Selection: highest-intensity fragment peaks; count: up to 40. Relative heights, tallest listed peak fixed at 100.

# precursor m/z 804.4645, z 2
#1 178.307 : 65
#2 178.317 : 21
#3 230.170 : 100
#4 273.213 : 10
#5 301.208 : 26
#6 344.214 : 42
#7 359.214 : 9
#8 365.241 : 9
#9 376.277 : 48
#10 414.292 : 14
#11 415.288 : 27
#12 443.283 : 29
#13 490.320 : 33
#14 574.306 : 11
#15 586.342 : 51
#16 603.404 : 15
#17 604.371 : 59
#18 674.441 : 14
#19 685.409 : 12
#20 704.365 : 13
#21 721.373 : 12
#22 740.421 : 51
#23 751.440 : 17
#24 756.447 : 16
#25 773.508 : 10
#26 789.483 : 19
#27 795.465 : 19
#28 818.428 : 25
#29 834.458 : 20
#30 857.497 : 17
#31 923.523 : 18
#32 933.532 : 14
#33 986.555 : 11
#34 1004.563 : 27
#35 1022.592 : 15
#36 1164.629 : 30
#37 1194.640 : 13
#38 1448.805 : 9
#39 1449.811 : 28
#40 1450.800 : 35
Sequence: (tmt)-ALGDVATFPMK(tmt)
Reliability: about even
Close rivals: (tmt)-AIGDVATFPMK(tmt) [about even]
Leucine and isoleucine cannot be told apart here.
Peak labels under the best match:
376.28  y1
604.37  y3
751.44  y4
923.52  y6
1022.59  y7
1194.64  y9
301.21  b1
414.29  b2
586.34  b4
685.41  b5
756.45  b6
857.50  b7
1004.56  b8
986.56  b8-H2O
273.21  a1
795.47  p-H2O++
230.17  tag ion

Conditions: The biological material was derived from Arabidopsis thaliana. Recorded for this sample: strain: Col-4; material: seedlings; genotype: wild type; medium: half-strength Murashige and Skoog, 1% sucrose, agar; fraction: 5. Protein cleavage by trypsin. Instrument: Orbitrap Fusion Lumos (fragmentation by HCD).